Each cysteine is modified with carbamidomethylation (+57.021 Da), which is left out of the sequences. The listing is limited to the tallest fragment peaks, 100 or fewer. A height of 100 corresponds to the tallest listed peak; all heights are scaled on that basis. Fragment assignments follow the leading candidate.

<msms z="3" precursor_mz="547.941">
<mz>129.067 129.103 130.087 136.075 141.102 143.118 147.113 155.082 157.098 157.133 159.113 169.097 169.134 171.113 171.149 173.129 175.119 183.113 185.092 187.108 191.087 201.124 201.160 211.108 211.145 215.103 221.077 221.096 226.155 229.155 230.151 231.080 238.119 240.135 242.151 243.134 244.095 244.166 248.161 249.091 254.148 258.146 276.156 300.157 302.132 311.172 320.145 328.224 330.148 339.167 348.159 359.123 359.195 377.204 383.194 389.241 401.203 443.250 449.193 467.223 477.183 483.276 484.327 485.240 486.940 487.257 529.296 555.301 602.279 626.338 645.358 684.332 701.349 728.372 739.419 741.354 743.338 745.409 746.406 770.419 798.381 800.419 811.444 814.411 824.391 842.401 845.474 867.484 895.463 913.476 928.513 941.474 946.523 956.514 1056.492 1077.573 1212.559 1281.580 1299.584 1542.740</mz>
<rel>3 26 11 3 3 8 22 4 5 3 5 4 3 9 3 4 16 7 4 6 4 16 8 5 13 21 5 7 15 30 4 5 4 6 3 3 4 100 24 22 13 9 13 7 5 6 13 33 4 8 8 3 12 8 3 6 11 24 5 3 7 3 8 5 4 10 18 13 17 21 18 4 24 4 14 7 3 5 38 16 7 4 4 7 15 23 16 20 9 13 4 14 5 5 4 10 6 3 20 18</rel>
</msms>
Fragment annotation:
129.103  y1-H2O
130.087  y1-NH3
147.113  y1
159.113  a2
169.097  b2-H2O
187.108  b2
226.155  y2-H2O
240.135  GTV-H2O internal
244.166  y2
258.146  GTV internal
302.132  b3
359.123  DQD internal
359.195  y3
487.257  y4
602.279  y5
684.332  b6
701.349  y6
741.354  b7
800.419  y7
814.411  a8
824.391  b8-H2O
842.401  b8
913.476  a9
941.474  b9
1542.740  y14
Candidates:
1. VSDRPEGTVVDQDPK - 99%
Molecular formula: C68H112N20O27 | Intensity explained: 35% | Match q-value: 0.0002 | Protein's organism: Streptomyces rimosus | Order taken from the database: R4-E6

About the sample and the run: The sample comes from Streptomyces rimosus subsp. rimosus. Digested with trypsin. Spectra were acquired on Q Exactive HF. Fragment peaks have been charge-reduced to 1+ wherever their charge could be determined.